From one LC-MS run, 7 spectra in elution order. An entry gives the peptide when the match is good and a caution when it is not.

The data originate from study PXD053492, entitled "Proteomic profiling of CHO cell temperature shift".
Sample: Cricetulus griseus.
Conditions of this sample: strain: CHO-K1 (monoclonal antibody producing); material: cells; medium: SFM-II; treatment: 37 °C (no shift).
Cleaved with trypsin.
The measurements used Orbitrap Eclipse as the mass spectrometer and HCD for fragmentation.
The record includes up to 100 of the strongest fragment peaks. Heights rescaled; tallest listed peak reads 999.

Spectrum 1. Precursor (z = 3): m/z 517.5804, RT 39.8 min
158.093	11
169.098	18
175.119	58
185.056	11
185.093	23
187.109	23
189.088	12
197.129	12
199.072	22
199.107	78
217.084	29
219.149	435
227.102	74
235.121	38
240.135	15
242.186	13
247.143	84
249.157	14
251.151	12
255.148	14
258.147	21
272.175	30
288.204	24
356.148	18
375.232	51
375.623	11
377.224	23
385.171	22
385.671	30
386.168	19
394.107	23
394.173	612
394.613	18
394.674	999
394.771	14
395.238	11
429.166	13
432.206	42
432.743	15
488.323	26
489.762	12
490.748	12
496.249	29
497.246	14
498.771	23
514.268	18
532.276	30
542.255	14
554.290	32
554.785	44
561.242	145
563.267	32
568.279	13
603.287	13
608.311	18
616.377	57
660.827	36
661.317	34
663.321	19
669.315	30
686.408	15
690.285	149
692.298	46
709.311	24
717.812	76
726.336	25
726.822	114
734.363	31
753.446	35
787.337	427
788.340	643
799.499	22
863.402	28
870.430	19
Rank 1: VDNDENE[Dehydrated]HQLSLR
Confidence in the match: doubtful
Annotation:
717.812  y12-17^2
175.119  y1
616.377  y5
375.232  y3
753.446  y6
554.290  y9^2
488.323  y4
726.336  y12^2
288.204  y2
377.224  y6^2
187.109  a2
432.743  y7^2
603.287  y10-17^2
489.762  y8^2
158.093  y1-17

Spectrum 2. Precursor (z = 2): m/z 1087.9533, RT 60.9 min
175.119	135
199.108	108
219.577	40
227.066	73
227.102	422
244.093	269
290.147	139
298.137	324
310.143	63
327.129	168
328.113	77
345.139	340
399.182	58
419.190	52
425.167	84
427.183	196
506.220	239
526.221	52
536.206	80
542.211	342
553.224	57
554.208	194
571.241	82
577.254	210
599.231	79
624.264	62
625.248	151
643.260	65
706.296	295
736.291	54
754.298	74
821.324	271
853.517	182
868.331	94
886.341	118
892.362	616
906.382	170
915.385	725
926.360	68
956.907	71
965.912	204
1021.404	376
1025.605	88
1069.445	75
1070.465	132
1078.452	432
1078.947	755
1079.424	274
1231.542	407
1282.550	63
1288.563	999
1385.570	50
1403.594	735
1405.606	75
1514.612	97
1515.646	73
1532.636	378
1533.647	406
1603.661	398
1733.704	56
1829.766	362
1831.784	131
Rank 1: QDTPEAEDGPLEADEASEDR with an M+1 precursor
Confidence in the match: confident
PTMs: none
Stretches of unproven order: Q1-D2, P4-E5, P10-L11
Annotation:
1288.563  y12
1078.947  precursor-17^2
1403.594  y13
915.385  y17^2
892.362  y8
1078.452  precursor-18^2
227.102  int PE
1231.542  y11
1533.647  y14 isotope
1603.661  y15
1532.636  y14
1021.404  y9
1829.766  y17
542.211  int PEAED
345.139  b3
298.137  int PEA
706.296  y6
821.324  y7
244.093  b2
506.220  y4
577.254  y5
965.912  y18^2
427.183  int PEAE
554.208  b5-17
906.382  y17-18^2
327.129  b3-18
625.248  b6-17
290.147  y2
175.119  y1
886.341  b8
199.108  int TP
1514.612  y14-18
868.331  b8-18
425.167  b4-17
571.241  b5
599.231  int PEAEDG
328.113  b3-17
754.298  b7-17
227.066  b2-17
956.907  y18-18^2
1282.550  b12
624.264  b6-18
553.224  b5-18
419.190  y3
1385.570  y13-18

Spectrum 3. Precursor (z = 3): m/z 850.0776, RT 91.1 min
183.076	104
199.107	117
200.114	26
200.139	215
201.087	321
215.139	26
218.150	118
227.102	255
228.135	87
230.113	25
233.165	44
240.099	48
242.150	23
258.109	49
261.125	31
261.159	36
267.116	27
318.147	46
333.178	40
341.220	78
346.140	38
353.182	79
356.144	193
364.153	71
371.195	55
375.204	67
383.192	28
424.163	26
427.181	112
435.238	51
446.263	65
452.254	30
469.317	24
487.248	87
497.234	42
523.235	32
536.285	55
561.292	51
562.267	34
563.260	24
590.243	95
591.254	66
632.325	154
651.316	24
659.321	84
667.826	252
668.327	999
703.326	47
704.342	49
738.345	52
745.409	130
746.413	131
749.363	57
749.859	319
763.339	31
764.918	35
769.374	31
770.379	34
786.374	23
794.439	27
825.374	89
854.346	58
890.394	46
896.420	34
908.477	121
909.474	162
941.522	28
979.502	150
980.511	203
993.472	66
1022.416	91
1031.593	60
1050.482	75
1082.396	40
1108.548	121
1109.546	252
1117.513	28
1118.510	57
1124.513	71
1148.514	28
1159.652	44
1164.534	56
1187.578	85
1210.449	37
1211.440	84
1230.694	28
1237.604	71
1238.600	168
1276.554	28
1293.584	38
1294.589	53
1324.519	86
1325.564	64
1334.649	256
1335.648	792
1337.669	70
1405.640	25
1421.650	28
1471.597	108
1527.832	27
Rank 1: EQLVTQLQWQENGPASSDTPYR with an M+1 precursor
Confidence in the match: fairly confident
PTMs: none
Organism: Cricetulus griseus
Stretches of unproven order: E1-Q2, V4-W9, P20-R22
Annotation:
1109.546  b9-17
1238.600  b10-17 isotope
825.374  y7
353.182  b3-18
1050.482  y10
1237.604  b10-17
993.472  y9
1164.534  y11
371.195  b3
536.285  y4
1294.589  y12 isotope
738.345  y6
435.238  y3
258.109  b2
240.099  b2-18
497.234  y9^2
1293.584  y12
896.420  y8
452.254  b4-18
1421.650  y13
1276.554  y12-17
794.439  b7-18
230.113  a2
651.316  y5

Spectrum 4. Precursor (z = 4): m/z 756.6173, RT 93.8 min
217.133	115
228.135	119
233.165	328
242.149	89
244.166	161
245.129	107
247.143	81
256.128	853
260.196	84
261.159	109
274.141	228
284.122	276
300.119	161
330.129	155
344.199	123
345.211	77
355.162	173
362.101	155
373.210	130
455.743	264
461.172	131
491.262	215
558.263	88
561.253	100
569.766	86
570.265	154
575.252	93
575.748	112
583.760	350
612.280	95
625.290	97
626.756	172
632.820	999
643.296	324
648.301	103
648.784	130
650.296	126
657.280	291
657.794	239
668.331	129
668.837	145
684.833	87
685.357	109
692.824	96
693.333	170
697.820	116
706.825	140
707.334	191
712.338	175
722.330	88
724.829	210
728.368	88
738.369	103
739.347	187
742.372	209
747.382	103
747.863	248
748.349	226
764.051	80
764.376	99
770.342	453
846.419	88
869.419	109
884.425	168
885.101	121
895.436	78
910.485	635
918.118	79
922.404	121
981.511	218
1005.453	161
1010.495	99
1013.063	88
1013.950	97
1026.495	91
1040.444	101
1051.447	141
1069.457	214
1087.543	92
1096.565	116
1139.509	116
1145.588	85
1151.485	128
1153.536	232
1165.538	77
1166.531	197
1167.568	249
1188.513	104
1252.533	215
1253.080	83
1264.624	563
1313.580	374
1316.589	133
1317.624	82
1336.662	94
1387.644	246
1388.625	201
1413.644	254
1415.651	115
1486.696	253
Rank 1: SSVVDDMVQSNHILYAPGEAPDHCVVIK
Confidence in the match: fairly confident
PTMs: none
Stretches of unproven order: S1-V3, D5-M7, V8-H12, L14-Y15, G18-E19, P21-V26, I27-K28
Annotation:
632.820  y12^2
256.128  b3-18
910.485  y8
1264.624  y12
284.122  int PGE
455.743  y8^2
1167.568  y11
274.141  b3
981.511  y9
491.262  y9^2
355.162  int APGE
884.425  y24^3
362.101  int DDM
330.129  int VDD
668.837  y13^2 isotope
706.825  b13^2
461.172  int VDDM
373.210  b4
668.331  y13^2
650.296  b12^2
697.820  b13-18^2
1087.543  y20-17^2
1145.588  y21^2
260.196  y2
1317.624  y24-17^2
764.051  y21^3
345.211  a4

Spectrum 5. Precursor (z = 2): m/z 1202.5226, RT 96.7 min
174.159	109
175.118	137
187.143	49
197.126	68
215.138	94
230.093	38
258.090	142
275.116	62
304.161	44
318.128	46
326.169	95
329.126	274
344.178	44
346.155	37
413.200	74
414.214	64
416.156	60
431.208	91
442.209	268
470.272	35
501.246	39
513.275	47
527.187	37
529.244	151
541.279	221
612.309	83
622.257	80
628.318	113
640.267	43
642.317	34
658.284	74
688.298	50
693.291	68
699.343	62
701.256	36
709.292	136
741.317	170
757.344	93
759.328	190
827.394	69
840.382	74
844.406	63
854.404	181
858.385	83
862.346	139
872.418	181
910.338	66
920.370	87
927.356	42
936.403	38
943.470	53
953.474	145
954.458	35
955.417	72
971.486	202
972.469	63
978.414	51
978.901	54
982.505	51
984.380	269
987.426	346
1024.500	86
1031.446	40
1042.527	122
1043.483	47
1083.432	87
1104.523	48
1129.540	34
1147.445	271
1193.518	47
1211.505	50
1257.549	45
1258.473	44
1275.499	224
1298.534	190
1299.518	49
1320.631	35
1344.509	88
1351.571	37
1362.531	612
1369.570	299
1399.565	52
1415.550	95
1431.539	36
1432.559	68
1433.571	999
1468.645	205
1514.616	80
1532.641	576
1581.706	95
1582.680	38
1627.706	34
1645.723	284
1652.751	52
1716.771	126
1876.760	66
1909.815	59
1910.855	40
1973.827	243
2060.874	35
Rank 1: LTESPC[Carbamidomethyl]ALVASQYGW[Dioxidation]SGNM[Oxidation]ER
Confidence in the match: fairly confident
PTMs: carbamidomethylation on C6, dioxidation on W15 and oxidation on M19
Organism: Cricetulus griseus
Stretches of unproven order: L1-T2, G17-M19
Annotation:
1433.571  y12
1362.531  y11
1532.641  y13
987.426  y17^2
1369.570  y12-64
1645.723  y14
329.126  int PC[Carbamidomethyl]A
1147.445  y9
984.380  y8
442.209  int PC[Carbamidomethyl]AL
1973.827  y17
1275.499  y10
541.279  int PC[Carbamidomethyl]ALV
1468.645  y13-64
971.486  b9
759.328  b7
1298.534  y11-64
872.418  b8
854.404  b8-18
741.317  b7-18
953.474  b9-18
258.090  int PC[Carbamidomethyl]
175.118  y1
709.292  y6
1716.771  y15
1042.527  b10
326.169  b3-18
1415.550  y12-18
215.138  b2
431.208  b4
1344.509  y11-18
1024.500  b10-18
1514.616  y13-18
622.257  y5
413.200  b4-18
197.126  b2-18
1876.760  y16
910.338  y7-17
416.156  int SPC[Carbamidomethyl]A
978.901  y17-17^2
1652.751  y15-64
978.414  y17-18^2
688.298  b6
1211.505  y10-64
187.143  a2
1193.518  precursor-18^2
318.128  int TES
304.161  y2
1258.473  y10-17
344.178  b3
927.356  y7
230.093  int PC[Carbamidomethyl]-28
2060.874  y18
1129.540  b11
1627.706  y14-18

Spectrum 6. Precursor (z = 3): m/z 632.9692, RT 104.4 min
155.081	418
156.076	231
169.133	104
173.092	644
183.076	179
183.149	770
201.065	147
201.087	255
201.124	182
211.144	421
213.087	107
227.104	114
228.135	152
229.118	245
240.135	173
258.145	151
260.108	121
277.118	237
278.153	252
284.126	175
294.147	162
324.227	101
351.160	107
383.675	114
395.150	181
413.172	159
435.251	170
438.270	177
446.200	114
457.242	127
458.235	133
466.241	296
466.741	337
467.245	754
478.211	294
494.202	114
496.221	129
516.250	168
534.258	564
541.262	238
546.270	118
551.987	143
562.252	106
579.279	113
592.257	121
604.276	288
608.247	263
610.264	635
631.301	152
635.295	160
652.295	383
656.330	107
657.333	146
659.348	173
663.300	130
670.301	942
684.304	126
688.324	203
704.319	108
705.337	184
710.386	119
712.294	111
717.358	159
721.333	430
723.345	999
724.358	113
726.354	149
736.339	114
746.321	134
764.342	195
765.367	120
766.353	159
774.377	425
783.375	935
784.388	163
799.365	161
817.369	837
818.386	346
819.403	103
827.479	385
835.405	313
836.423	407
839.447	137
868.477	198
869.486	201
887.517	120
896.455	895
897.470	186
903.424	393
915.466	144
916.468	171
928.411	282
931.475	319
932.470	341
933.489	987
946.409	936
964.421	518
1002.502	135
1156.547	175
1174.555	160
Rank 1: EATEKEFEPLLNW[Dioxidation]MK
Confidence in the match: fairly confident
PTMs: dioxidation on W13
Organism: Cricetulus griseus
Stretches of unproven order: E1-A2, T3-E8, M14-K15
Annotation:
723.345  y5
933.489  y7
670.301  b6-18
946.409  b8-18
817.369  b7-18
467.245  y7^2
173.092  a2
610.264  y4
534.258  int EKEF
964.421  b8
836.423  y6
478.211  y3-18
201.087  b2
278.153  y2
541.262  b5-18
183.076  b2-18
438.270  int PLLN
284.126  b3-18
1156.547  b10-18
916.468  y7-17
1174.555  b10
413.172  b4-18
496.221  y3
592.257  y4-18
446.200  int LNW[Dioxidation]
819.403  y6-17
324.227  int PLL

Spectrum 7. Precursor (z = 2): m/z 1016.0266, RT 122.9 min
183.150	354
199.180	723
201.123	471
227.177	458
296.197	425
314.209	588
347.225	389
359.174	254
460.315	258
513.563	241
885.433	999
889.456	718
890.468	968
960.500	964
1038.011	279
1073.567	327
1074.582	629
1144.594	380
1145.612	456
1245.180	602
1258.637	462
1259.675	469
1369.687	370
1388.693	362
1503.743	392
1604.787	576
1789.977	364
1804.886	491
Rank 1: LISLTDEN[Deamidated]ALAGNEELTVK
Confidence in the match: doubtful
Annotation:
960.500  y9
199.180  a2
889.456  y8
314.209  b3
1604.787  y15
1804.886  y17
201.123  int IS
227.177  b2
296.197  b3-18
1503.743  y14
347.225  y3
1388.693  y13
1073.567  y10
460.315  y4